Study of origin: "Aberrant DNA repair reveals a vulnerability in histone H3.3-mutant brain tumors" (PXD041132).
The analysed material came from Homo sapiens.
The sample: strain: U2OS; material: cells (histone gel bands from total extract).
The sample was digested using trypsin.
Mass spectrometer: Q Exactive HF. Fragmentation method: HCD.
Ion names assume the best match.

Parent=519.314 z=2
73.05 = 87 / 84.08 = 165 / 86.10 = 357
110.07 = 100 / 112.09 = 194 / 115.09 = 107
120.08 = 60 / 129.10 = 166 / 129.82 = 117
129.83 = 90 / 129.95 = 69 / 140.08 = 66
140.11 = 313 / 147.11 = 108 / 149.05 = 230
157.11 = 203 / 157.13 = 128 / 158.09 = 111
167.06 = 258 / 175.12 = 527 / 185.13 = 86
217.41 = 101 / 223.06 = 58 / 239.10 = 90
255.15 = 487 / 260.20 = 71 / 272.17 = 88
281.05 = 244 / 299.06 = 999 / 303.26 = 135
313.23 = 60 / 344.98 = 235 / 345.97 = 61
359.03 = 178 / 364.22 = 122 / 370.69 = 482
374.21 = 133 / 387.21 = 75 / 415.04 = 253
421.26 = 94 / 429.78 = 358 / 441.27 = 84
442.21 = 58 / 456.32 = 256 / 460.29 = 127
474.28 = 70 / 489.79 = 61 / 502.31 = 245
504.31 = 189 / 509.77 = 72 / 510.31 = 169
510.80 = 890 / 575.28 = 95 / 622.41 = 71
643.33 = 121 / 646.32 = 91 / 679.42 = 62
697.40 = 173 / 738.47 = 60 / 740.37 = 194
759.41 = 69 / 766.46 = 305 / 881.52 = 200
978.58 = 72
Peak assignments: y1 +R = 175.12, y2 +P = 272.17, y6 = 697.40, y7 +K[Propionyl] = 881.52, y7(2+) = 441.27, b4 = 622.41, b5 +G = 679.42, b6 +S = 766.46, y1-18 = 157.11, y1-17 = 158.09, y2-17 = 255.15, a2 = 313.23, precursor-18(2+) = 510.31, precursor-17(2+) = 510.80, Imm-R-17 = 112.09
Interpretation: RK[Propionyl]PK[Propionyl]GSPR (90%)
Chemical formula: C45H80N16O12 | Intensity explained: 31% | Source protein: Chromodomain-helicase-DNA-binding protein 4 (CHD4, Q14839) | Organism: Homo sapiens | Precursor neutral mass: 1036.613 Da